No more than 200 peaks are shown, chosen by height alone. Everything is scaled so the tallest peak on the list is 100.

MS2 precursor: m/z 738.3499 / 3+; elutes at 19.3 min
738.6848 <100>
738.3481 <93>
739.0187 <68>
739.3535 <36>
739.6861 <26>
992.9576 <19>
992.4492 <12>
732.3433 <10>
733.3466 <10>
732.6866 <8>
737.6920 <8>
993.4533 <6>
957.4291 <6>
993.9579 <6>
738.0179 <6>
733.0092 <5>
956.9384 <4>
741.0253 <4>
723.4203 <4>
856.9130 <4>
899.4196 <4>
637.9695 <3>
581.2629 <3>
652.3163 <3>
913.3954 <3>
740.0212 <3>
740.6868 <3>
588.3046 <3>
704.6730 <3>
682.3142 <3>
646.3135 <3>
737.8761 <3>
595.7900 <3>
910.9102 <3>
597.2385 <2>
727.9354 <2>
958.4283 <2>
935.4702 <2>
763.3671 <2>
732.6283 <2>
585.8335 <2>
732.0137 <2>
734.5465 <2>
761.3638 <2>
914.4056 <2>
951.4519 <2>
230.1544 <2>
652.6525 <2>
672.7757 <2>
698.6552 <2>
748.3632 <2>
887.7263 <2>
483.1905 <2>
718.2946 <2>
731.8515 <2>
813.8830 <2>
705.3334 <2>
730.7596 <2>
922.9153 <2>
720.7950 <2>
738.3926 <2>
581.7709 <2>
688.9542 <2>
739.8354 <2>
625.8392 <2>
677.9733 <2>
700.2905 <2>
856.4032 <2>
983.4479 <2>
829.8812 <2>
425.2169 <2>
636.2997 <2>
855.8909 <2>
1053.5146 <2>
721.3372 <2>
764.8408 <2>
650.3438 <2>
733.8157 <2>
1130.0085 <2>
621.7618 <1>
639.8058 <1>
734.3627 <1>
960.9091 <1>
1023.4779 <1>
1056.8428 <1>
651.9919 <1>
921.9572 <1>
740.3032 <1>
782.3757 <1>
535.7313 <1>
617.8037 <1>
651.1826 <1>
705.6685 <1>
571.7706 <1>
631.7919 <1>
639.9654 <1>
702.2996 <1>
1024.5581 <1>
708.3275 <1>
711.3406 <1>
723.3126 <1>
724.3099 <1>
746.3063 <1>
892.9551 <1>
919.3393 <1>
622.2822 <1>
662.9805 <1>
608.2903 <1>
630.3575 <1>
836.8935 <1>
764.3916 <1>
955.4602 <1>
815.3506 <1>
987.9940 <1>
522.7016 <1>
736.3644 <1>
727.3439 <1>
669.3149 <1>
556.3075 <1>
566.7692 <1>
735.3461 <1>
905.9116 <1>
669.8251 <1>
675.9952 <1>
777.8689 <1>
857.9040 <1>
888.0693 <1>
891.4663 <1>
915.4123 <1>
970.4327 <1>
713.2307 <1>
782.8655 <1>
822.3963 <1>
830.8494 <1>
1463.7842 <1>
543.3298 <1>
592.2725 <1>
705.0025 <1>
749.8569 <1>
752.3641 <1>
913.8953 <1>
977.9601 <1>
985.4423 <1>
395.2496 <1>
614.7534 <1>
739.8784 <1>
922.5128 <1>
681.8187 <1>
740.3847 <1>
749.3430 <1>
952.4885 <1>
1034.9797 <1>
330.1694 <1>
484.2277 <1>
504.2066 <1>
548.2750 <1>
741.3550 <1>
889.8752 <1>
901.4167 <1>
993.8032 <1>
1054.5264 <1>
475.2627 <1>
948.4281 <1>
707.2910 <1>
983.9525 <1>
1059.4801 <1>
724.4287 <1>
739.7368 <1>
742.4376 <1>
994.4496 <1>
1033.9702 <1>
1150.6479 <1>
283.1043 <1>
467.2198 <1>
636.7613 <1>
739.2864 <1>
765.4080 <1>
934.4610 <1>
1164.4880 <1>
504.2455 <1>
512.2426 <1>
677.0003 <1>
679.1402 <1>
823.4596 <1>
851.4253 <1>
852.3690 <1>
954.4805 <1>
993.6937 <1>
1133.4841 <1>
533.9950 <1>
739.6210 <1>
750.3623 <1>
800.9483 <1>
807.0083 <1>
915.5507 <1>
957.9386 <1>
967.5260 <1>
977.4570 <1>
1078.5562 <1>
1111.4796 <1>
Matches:
#1 TKADSFTANSHTTSNFDIQK: 99%
Modifications: none; Formula: C94H145N27O35; Monoisotopic mass: 2212.0396 Da; Matched intensity: 61%; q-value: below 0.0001
Fragment ions:
230.1544,b2
504.2455,int FDIQ
512.2426,b10^2
571.7706,b11-H2O^2
595.7900,y10^2
622.2822,b12-H2O^2
650.3438,y5
681.8187,b13^2
704.6730,y19^3
705.0025,y19^3 iso1
705.3334,y19^3 iso2
705.6685,y19^3 iso3
731.8515,y13^2
732.3433,p-H2O^3
732.6866,p-NH3^3
738.3481,p^3
738.6848,p^3 iso1
739.0187,p^3 iso2
739.3535,p^3 iso3
764.3916,y6
782.3757,y14^2
822.3963,b8
851.4253,y7
855.8909,b16^2
899.4196,y16^2
913.3954,b17^2
913.8953,b17^2 iso1
934.4610,y8-H2O
948.4281,y17-NH3^2
952.4885,y8
956.9384,y17^2
983.4479,y18-H2O^2
983.9525,y18-H2O^2 iso1
992.4492,y18^2
992.9576,y18^2 iso1
993.4533,y18^2 iso2
993.9579,y18^2 iso3
1023.4779,b10
1033.9702,b19^2
1053.5146,y9
1054.5264,y9 iso1

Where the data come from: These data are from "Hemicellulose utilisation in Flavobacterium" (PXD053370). Source organism: Flavobacterium sp. F52. Conditions of this sample: strain: DSM2064 (UW101); material: whole cells; medium: minimal A medium with xyloglucan. The protein sample was treated with trypsin for digestion. MS used: Orbitrap Fusion.